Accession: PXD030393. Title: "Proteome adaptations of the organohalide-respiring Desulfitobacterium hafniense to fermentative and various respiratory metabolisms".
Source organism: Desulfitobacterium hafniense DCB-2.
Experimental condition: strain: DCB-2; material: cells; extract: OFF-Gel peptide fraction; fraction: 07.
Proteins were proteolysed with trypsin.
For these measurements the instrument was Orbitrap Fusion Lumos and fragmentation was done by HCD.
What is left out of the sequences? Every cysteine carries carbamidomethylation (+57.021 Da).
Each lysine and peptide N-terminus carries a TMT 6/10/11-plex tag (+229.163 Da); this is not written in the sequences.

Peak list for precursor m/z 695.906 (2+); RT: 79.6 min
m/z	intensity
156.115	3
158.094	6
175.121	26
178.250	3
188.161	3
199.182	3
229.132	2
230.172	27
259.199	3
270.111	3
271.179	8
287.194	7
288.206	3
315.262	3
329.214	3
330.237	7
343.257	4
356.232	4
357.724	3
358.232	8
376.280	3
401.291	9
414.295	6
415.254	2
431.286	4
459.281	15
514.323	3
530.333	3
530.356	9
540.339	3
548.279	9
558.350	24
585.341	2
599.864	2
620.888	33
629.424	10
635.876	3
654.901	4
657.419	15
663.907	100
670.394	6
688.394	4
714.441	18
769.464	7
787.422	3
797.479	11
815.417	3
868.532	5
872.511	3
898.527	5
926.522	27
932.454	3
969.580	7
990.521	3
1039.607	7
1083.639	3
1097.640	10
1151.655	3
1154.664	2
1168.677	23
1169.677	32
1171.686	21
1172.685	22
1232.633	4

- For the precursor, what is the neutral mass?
  1389.797 Da, obtained as 2 × (m/z − 1.00728).

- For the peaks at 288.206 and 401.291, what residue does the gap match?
  The gap amounts to 113.085; the matching residue is leucine or isoleucine (L/I) at residue mass 113.084.

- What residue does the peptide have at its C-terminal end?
  R (arginine).

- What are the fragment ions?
  663.91 precursor-CH4SO^2
230.17 whole tag
926.52 b8-CH4SO
175.12 y1
558.35 b4
714.44 b6
657.42 b5
459.28 b3
797.48 b7-CH4SO
629.42 a5
401.29 y3
530.36 a4
271.18 y2-NH3
358.23 b2
330.24 a2
1039.61 b9-CH4SO
287.19 b1
969.58 y9-CH4SO
769.46 y7-CH4SO
158.09 y1-NH3
670.39 y6-CH4SO
868.53 y8-CH4SO
431.29 a3
990.52 b8
530.33 y4
288.21 y2
259.20 a1
540.34 b4-H2O

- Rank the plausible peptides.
  GATVVGM(ox)EILR [firm, 99%]

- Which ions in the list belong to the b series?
  b1, b2, b3, b4, b5, b6 and b8.

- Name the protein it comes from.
  Global transcriptional regulator CodY (codY, B8FRG7), residues 148 to 158.

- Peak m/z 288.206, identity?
  Ion y2 is the peak at m/z 288.206: the last 2 residues (LR), charge 1+.

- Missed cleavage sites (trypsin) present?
  No.